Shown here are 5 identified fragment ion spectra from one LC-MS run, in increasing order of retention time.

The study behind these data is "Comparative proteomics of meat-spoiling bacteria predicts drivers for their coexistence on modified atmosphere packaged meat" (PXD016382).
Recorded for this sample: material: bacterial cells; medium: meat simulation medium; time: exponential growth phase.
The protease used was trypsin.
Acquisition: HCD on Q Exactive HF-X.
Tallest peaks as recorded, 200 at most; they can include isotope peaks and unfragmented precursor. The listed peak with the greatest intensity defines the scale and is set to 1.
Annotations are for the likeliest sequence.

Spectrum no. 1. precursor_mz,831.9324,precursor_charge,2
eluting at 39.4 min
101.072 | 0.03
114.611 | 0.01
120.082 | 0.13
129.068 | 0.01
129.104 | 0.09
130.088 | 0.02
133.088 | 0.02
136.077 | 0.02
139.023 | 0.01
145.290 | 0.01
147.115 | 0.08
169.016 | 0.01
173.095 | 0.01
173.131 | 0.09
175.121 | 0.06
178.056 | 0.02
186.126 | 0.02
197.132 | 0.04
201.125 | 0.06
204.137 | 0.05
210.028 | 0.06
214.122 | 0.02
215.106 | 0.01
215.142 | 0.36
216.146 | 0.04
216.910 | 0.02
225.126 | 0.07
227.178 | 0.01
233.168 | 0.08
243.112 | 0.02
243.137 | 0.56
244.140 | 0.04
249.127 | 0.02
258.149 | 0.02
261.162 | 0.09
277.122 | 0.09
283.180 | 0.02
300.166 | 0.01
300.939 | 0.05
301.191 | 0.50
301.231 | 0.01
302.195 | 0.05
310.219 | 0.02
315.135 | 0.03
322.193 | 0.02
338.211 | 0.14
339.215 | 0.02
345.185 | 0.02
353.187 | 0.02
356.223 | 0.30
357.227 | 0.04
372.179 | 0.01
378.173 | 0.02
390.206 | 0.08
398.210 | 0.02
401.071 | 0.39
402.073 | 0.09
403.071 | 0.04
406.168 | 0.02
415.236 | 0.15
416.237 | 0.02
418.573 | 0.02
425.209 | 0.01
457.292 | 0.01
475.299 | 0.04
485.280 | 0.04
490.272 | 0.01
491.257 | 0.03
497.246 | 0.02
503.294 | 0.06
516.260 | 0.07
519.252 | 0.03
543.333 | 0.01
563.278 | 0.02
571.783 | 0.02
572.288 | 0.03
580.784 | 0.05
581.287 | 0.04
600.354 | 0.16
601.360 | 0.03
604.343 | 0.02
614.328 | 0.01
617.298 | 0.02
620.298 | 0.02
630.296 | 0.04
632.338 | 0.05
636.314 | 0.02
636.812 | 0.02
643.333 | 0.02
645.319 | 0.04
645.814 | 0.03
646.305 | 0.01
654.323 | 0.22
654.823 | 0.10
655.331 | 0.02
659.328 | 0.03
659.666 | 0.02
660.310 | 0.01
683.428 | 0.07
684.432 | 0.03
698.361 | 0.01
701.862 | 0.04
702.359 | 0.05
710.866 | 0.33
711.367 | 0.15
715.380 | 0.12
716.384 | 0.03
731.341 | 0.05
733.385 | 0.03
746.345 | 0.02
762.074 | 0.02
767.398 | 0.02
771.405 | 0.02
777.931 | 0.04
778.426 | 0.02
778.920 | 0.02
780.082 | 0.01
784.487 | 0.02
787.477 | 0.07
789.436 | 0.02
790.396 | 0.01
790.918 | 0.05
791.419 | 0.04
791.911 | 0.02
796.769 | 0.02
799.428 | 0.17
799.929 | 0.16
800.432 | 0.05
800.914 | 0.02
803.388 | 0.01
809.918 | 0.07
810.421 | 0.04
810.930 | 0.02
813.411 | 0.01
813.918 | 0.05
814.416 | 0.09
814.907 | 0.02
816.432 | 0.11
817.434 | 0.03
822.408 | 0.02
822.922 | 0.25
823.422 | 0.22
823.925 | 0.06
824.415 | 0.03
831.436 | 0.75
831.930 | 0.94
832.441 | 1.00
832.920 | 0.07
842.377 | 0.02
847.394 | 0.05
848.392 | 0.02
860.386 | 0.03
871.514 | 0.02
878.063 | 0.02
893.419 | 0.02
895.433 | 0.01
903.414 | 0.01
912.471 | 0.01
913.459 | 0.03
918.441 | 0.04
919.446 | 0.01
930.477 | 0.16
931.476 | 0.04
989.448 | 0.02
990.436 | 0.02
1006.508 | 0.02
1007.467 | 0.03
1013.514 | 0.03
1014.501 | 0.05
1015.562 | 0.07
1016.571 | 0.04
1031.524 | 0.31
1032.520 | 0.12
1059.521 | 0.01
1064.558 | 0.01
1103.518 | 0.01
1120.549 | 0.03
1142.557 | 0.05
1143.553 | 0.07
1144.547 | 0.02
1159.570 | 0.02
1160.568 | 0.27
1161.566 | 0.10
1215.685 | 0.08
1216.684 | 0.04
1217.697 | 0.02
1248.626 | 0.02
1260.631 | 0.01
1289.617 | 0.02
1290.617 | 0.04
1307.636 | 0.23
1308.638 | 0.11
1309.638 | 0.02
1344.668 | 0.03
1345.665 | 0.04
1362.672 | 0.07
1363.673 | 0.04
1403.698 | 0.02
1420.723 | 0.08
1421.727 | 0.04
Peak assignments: 120.082 -> immonium F; 129.104 -> y1-H2O+; 130.088 -> y1-NH3+; 147.115 -> y1+; 186.126 -> y2-H2O+; 204.137 -> y2+; 215.142 -> a2+; 216.146 -> a2+ M+1; 225.126 -> b2-H2O+; 227.178 -> int(IL); 233.168 -> int(LF-CO); 243.137 -> b2+; 244.140 -> b2+ M+1; 249.127 -> int(FE-CO); 261.162 -> int(LF); 277.122 -> int(FE); 283.180 -> y3-H2O+; 301.191 -> y3+; 302.195 -> y3+ M+1; 338.211 -> b3-H2O+; 339.215 -> b3-H2O+ M+1; 356.223 -> b3+; 357.227 -> b3+ M+1; 378.173 -> int(FET); 390.206 -> int(LFE); 398.210 -> y4-NH3+; 415.236 -> y4+; 416.237 -> y4+ M+1; 475.299 -> a4+; 485.280 -> b4-H2O+; 491.257 -> int(LFET); 503.294 -> b4+; 516.260 -> y10++; 543.333 -> y5+; 571.783 -> y11-H2O++; 572.288 -> y11-H2O++ M+1; 580.784 -> y11++; 581.287 -> y11++ M+1; 600.354 -> y6+; 601.360 -> y6+ M+1; 604.343 -> a5+; 614.328 -> b5-H2O+; 632.338 -> b5+; 645.319 -> y12-H2O++; 654.323 -> y12++; 654.823 -> y12++ M+1; 698.361 -> y7-NH3+; 701.862 -> y13-H2O++; 702.359 -> y13-NH3++; 710.866 -> y13++; 711.367 -> y13++ M+1; 715.380 -> y7+; 716.384 -> y7+ M+1; 733.385 -> b6+; 816.432 -> y8+; 817.434 -> y8+ M+1; 822.922 -> prec-H2O++; 823.422 -> prec-H2O++ M+1; 823.925 -> prec-H2O++ M+2; 831.930 -> prec++; 912.471 -> y9-H2O+; 930.477 -> y9+; 931.476 -> y9+ M+1; 1013.514 -> y10-H2O+; 1014.501 -> y10-NH3+; 1031.524 -> y10+; 1032.520 -> y10+ M+1; 1142.557 -> y11-H2O+; 1160.568 -> y11+; 1161.566 -> y11+ M+1; 1248.626 -> b11+; 1289.617 -> y12-H2O+; 1290.617 -> y12-NH3+; 1307.636 -> y12+; 1308.638 -> y12+ M+1; 1309.638 -> y12+ M+2; 1344.668 -> b12-H2O+; 1345.665 -> b12-H2O+ M+1; 1362.672 -> b12+; 1363.673 -> b12+ M+1; 1403.698 -> y13-NH3+; 1420.723 -> y13+; 1421.727 -> y13+ M+1
Top hit: EILFETNTDGKNPGK (confidence 99%)
Modifications: none; Cleavages seen: 13 of 14

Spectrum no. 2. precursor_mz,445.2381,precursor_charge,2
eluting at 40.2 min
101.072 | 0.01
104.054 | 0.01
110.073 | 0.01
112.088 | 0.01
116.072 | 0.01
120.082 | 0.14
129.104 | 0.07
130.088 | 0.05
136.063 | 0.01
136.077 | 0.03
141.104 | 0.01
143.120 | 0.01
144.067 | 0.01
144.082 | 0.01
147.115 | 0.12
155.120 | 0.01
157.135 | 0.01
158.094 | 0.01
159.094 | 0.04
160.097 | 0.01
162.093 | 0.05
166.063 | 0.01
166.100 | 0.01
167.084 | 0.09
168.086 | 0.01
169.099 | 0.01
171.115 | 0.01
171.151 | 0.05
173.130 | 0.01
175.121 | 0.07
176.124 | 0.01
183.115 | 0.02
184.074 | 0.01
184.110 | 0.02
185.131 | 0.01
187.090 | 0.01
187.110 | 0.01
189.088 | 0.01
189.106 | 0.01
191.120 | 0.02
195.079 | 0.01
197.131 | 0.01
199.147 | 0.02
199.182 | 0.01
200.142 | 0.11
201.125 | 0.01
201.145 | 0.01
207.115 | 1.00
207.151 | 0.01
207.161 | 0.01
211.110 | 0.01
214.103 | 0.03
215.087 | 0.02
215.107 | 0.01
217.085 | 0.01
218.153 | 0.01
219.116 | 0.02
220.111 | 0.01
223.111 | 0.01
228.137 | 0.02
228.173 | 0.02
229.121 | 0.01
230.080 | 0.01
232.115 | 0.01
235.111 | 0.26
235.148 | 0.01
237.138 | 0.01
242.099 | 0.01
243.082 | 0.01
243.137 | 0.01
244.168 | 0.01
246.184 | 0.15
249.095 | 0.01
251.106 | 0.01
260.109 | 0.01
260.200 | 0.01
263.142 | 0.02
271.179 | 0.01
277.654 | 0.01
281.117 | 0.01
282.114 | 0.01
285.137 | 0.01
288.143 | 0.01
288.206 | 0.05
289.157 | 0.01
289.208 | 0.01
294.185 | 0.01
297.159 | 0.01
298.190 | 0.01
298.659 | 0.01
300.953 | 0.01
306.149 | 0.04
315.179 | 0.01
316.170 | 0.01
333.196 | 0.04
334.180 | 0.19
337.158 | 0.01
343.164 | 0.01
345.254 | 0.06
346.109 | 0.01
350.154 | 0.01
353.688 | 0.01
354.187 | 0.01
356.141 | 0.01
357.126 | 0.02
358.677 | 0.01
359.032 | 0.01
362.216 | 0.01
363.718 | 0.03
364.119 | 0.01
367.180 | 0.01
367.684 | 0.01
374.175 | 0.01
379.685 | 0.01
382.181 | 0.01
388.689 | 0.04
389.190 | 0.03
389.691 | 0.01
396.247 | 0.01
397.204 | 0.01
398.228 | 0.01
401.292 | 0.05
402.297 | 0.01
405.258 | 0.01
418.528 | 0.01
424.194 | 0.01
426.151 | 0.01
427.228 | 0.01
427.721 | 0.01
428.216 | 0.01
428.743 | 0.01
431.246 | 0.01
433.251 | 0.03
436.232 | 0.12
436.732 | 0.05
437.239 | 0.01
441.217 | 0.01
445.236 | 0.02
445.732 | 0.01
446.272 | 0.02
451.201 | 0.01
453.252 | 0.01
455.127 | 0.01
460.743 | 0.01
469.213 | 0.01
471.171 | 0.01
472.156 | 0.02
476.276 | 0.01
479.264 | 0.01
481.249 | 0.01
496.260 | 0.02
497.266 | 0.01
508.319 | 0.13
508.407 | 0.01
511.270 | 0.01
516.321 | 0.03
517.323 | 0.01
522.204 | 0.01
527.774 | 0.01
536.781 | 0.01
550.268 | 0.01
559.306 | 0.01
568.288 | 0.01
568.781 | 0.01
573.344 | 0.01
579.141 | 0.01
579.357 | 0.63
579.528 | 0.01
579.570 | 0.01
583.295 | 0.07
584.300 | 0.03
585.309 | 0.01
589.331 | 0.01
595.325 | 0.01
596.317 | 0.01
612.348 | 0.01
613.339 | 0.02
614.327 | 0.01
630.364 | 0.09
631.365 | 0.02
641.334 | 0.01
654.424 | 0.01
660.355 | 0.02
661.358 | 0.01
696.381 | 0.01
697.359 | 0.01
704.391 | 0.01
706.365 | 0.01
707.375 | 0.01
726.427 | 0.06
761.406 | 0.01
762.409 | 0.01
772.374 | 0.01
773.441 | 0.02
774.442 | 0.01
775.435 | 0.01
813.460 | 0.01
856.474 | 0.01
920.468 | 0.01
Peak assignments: 101.072 -> a1+; 104.054 -> immonium M; 112.088 -> immonium R-NH3; 158.094 -> y1-NH3+; 175.121 -> y1+; 176.124 -> y1+ M+1; 232.115 -> a2+; 242.099 -> b2-H2O+; 243.082 -> b2-NH3+; 260.109 -> b2+; 271.179 -> y2-NH3+; 288.206 -> y2+; 289.208 -> y2+ M+1; 356.141 -> b3-H2O+; 357.126 -> b3-NH3+; 401.292 -> y3+; 402.297 -> y3+ M+1; 436.232 -> prec-H2O++; 436.732 -> prec-H2O++ M+1; 445.236 -> prec++; 471.171 -> b4-H2O+; 472.156 -> b4-NH3+; 516.321 -> y4+; 517.323 -> y4+ M+1; 612.348 -> y5-H2O+; 613.339 -> y5-NH3+; 630.364 -> y5+; 631.365 -> y5+ M+1; 761.406 -> y6+; 762.409 -> y6+ M+1
Top hit: QMNDLLR (confidence 90%)
Modifications: none; Cleavages seen: 6 of 6
Likely interfering peptide: VVDTM(ox)ITQHFK (3+), giving 147.115 -> y1+; 199.147 -> b2+; 294.185 -> y2+; 431.246 -> y3+; 559.306 -> y4+; 660.355 -> y5+; 773.441 -> y6+

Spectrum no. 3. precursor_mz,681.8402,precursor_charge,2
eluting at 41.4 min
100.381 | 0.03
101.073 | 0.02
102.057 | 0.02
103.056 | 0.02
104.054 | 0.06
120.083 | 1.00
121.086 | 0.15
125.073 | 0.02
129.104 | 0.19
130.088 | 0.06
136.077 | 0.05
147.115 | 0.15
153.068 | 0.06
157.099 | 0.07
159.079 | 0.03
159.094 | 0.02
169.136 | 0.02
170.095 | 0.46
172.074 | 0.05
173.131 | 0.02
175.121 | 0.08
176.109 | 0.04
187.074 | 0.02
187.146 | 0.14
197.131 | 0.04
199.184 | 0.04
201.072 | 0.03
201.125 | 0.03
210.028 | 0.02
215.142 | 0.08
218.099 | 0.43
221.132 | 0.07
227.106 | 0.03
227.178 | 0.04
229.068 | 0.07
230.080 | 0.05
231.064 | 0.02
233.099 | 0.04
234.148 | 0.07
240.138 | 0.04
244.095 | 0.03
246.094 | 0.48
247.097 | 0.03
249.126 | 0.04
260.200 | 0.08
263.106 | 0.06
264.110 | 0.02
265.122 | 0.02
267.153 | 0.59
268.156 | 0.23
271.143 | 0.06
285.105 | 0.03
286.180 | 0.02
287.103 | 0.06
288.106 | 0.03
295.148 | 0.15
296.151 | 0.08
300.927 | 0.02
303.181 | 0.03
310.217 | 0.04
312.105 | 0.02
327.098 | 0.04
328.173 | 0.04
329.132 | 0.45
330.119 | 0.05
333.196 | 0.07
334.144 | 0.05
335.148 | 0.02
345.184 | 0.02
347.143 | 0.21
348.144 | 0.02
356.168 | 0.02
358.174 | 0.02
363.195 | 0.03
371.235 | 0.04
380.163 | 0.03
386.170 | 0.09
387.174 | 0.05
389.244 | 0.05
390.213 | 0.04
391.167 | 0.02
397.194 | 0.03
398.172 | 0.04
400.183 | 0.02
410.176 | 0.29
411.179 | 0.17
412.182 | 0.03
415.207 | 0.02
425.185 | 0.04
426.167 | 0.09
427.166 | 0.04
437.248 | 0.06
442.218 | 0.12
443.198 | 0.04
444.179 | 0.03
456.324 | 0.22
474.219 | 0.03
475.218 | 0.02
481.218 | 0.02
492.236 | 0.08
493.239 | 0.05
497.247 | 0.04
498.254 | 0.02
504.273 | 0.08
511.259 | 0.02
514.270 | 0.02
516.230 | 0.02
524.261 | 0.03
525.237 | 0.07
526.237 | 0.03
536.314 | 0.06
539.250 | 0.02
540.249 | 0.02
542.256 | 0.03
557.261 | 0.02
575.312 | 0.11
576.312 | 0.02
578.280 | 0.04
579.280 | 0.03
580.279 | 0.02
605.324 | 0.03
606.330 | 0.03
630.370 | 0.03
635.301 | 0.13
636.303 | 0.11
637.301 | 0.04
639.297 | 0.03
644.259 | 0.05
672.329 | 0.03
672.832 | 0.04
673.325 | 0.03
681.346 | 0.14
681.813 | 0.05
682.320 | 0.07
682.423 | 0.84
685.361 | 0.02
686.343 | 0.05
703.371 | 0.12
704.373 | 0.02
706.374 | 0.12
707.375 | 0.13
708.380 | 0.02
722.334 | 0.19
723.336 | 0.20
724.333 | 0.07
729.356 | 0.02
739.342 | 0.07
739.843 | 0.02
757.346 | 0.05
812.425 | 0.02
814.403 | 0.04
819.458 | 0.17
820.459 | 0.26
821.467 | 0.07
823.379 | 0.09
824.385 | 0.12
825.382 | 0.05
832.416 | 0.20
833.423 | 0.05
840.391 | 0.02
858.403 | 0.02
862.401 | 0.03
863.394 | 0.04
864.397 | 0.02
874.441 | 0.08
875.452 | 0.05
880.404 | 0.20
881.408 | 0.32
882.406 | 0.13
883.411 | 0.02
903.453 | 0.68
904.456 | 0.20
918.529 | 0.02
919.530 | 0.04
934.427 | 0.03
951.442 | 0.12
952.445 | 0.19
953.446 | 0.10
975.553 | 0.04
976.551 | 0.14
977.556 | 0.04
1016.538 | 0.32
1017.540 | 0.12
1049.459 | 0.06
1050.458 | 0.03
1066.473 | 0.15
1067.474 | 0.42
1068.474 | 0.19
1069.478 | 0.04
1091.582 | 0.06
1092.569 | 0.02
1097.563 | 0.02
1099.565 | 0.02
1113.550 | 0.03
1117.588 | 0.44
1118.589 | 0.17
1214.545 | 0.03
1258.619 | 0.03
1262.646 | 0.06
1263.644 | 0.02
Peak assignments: 101.073 -> immonium Q; 102.057 -> immonium E; 104.054 -> immonium M; 129.104 -> y1-H2O+; 130.088 -> y1-NH3+; 147.115 -> y1+; 218.099 -> a2+; 229.068 -> b2-NH3+; 246.094 -> b2+; 247.097 -> b2+ M+1; 260.200 -> y2+; 286.180 -> int(TIA); 329.132 -> b3-H2O+; 330.119 -> b3-NH3+; 347.143 -> b3+; 348.144 -> b3+ M+1; 371.235 -> y3-H2O+; 389.244 -> y3+; 442.218 -> b4-H2O+; 443.198 -> b4-NH3+; 444.179 -> int(EQAD); 504.273 -> y4+; 575.312 -> y5+; 576.312 -> y5+ M+1; 672.832 -> prec-H2O++; 673.325 -> prec-NH3++; 685.361 -> y6-H2O+; 686.343 -> y6-NH3+; 703.371 -> y6+; 704.373 -> y6+ M+1; 814.403 -> y7-H2O+; 832.416 -> y7+; 833.423 -> y7+ M+1; 903.453 -> y8+; 904.456 -> y8+ M+1; 1016.538 -> y9+; 1017.540 -> y9+ M+1; 1117.588 -> y10+; 1118.589 -> y10+ M+1
Top hit: NMTIAEQADEIK (confidence 99%)
Modifications: none; Cleavages seen: 10 of 11
Likely interfering peptide: FFDAGTSGGMSGAR (2+), giving 175.121 -> y1+; 295.148 -> b2+; 303.181 -> y3+; 390.213 -> y4+; 410.176 -> b3+; 578.280 -> y6+; 635.301 -> y7+; 722.334 -> y8+; 823.379 -> y9+; 880.404 -> y10+; 951.442 -> y11+; 1066.473 -> y12+

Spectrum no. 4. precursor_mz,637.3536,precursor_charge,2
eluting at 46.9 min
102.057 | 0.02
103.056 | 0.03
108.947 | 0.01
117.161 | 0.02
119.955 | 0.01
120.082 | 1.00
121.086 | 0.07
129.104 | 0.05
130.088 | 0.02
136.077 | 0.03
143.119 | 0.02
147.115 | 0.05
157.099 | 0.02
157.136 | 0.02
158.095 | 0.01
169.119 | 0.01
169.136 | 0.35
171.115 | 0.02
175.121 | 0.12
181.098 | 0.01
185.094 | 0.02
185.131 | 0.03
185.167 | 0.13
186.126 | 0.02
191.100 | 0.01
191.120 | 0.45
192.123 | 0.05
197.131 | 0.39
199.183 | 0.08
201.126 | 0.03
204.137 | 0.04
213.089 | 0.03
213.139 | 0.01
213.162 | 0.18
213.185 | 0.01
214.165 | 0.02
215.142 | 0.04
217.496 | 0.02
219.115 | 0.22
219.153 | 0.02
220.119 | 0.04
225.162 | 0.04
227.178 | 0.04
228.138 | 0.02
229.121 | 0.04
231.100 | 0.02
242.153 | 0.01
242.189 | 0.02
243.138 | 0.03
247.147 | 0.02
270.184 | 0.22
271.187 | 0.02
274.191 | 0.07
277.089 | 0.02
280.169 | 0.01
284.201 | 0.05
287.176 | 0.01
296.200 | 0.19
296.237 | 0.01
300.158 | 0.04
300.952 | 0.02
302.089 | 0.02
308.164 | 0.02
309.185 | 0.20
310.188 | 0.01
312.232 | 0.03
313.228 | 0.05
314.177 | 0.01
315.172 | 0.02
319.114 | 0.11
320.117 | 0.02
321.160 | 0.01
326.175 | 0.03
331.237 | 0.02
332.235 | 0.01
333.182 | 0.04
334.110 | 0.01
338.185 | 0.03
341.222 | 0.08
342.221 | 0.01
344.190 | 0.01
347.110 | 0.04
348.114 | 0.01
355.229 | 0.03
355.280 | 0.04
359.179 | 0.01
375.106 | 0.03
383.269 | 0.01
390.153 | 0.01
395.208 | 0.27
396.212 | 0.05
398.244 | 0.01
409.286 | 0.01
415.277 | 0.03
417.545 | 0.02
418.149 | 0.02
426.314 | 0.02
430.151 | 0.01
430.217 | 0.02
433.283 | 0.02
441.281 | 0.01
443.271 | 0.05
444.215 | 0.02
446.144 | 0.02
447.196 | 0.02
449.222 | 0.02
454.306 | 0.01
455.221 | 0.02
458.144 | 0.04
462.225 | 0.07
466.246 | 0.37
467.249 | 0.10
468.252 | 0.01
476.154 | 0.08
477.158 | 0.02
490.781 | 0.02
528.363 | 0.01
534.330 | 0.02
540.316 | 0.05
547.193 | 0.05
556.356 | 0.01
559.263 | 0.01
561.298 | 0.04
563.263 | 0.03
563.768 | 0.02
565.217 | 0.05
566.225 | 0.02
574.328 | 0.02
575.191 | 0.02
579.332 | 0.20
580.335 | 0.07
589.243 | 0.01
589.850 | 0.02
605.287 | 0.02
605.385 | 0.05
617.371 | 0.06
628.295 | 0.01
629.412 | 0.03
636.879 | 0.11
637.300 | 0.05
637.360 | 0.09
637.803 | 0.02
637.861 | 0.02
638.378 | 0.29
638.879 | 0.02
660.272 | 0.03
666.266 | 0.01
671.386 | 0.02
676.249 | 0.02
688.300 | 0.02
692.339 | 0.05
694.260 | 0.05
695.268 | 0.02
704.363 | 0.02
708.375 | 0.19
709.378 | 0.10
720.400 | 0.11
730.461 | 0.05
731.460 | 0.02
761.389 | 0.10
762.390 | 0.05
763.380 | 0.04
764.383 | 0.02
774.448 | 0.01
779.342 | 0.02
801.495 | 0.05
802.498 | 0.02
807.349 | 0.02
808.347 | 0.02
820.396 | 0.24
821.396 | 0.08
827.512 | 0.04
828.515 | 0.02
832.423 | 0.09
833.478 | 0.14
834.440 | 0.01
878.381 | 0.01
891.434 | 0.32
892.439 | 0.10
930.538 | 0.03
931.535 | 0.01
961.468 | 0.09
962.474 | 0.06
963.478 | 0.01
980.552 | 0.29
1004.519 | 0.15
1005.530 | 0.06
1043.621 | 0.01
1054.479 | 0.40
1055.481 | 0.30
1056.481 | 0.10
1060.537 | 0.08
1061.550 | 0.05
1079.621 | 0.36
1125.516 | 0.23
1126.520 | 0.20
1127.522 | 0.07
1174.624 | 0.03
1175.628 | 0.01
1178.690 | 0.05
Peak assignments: 102.057 -> immonium E; 129.104 -> a2+; 130.088 -> y1-NH3+; 147.115 -> y1+; 157.099 -> b2+; 186.126 -> y2-H2O+; 204.137 -> y2+; 242.189 -> a3+; 270.184 -> b3+; 271.187 -> b3+ M+1; 315.172 -> y3-H2O+; 333.182 -> y3+; 383.269 -> b4+; 426.314 -> a5+; 444.215 -> y4-H2O+; 454.306 -> b5+; 462.225 -> y4+; 561.298 -> y5+; 692.339 -> y6+; 763.380 -> y7+; 764.383 -> y7+ M+1; 820.396 -> y8+; 821.396 -> y8+ M+1; 891.434 -> y9+; 892.439 -> y9+ M+1; 1004.519 -> y10+; 1005.530 -> y10+ M+1; 1174.624 -> y12+; 1175.628 -> y12+ M+1
Top hit: VGIIAGAMVEEGK (confidence 90%)
Modifications: none; Cleavages seen: 12 of 12

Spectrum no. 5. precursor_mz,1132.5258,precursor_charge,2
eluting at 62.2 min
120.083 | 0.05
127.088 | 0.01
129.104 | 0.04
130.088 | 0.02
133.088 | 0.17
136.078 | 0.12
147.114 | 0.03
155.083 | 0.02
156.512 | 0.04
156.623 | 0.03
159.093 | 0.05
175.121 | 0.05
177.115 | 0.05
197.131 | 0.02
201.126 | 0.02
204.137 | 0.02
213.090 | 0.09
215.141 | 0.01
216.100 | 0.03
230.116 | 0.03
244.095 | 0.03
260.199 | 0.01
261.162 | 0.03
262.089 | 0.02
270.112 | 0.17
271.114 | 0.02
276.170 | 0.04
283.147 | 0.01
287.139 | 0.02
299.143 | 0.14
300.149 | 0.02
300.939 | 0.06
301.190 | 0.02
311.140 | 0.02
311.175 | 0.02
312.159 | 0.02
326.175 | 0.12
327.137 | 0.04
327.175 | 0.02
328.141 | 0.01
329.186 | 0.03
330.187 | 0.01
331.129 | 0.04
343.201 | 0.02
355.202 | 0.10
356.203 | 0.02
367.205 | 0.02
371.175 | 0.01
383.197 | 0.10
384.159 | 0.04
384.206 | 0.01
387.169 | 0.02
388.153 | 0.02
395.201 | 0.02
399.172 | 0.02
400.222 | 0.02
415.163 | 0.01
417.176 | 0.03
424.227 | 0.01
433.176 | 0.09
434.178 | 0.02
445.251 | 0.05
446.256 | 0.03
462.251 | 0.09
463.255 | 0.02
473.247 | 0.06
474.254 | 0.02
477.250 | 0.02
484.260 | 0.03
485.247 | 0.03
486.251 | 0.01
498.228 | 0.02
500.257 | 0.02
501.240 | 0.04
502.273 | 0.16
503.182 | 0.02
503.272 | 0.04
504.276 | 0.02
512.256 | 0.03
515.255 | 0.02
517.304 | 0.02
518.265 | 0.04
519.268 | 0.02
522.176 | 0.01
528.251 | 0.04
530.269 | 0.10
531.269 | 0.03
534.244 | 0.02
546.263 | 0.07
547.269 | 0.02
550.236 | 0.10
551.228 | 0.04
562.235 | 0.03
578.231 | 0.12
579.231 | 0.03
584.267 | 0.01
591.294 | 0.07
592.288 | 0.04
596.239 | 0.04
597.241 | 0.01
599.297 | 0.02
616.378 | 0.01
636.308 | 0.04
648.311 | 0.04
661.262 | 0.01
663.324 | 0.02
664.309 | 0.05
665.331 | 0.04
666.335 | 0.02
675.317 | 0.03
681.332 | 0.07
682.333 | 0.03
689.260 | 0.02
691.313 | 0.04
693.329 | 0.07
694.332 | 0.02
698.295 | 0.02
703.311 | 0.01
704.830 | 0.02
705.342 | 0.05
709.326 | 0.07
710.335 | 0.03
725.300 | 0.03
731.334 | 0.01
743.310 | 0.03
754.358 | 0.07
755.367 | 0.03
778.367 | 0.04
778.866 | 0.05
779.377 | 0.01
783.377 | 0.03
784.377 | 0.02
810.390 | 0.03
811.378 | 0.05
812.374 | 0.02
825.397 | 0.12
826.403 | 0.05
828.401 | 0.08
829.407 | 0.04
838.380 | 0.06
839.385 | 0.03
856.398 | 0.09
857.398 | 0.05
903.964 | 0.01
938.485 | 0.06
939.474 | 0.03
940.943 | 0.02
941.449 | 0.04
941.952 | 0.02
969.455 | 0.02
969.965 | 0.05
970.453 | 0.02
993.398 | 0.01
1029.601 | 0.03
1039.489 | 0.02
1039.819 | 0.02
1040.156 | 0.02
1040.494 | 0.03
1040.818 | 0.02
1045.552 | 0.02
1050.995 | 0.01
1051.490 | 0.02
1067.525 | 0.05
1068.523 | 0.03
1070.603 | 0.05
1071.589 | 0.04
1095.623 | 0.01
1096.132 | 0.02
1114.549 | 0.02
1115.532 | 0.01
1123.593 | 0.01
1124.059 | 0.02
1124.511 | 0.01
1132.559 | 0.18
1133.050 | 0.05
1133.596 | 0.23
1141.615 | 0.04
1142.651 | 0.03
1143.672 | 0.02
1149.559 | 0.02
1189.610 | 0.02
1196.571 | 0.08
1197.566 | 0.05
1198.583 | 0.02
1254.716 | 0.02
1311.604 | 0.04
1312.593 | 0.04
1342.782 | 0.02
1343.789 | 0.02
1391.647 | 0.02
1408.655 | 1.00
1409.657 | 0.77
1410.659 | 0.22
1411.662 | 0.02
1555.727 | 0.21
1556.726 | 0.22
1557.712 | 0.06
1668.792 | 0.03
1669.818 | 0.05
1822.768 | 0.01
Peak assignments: 120.083 -> immonium F; 127.088 -> int(GP-CO); 136.078 -> immonium Y; 155.083 -> int(GP); 159.093 -> immonium W; 175.121 -> y1+; 213.090 -> int(PD); 261.162 -> int(LF); 270.112 -> int(GPD); 271.114 -> int(GPD) M+1; 276.170 -> y2+; 299.143 -> a2+; 300.149 -> a2+ M+1; 326.175 -> int(PDL); 327.137 -> b2+; 327.175 -> int(PDL) M+1; 328.141 -> b2+ M+1; 383.197 -> int(GPDL); 384.159 -> b3+; 433.176 -> int(YGPD); 434.178 -> int(YGPD) M+1; 462.251 -> y3+; 463.255 -> y3+ M+1; 473.247 -> int(PDLF); 474.254 -> int(PDLF) M+1; 550.236 -> int(AYEW); 578.231 -> b5-H2O+; 579.231 -> b5-H2O+ M+1; 591.294 -> y4+; 596.239 -> b5+; 597.241 -> b5+ M+1; 681.332 -> a6+; 682.333 -> a6+ M+1; 691.313 -> b6-H2O+; 704.830 -> y11++; 709.326 -> b6+; 710.335 -> b6+ M+1; 754.358 -> y5+; 755.367 -> y5+ M+1; 778.367 -> y12++; 778.866 -> y12++ M+1; 825.397 -> y6+; 826.403 -> y6+ M+1; 828.401 -> a7+; 829.407 -> a7+ M+1; 838.380 -> b7-H2O+; 839.385 -> b7-H2O+ M+1; 856.398 -> b7+; 857.398 -> b7+ M+1; 938.485 -> y7+; 940.943 -> y15++; 941.449 -> y15++ M+1; 941.952 -> y15++ M+2; 969.455 -> y16++; 1050.995 -> y17++; 1051.490 -> y17++ M+1; 1067.525 -> y8+; 1068.523 -> y8+ M+1; 1196.571 -> y9+; 1197.566 -> y9+ M+1; 1311.604 -> y10+; 1408.655 -> y11+; 1409.657 -> y11+ M+1; 1410.659 -> y11+ M+2; 1411.662 -> y11+ M+3; 1555.727 -> y12+; 1556.726 -> y12+ M+1; 1668.792 -> y13+
Top hit: YYGPDLFPDEEIAYEWTR (confidence 99%)
Modifications: none; Cleavages seen: 16 of 17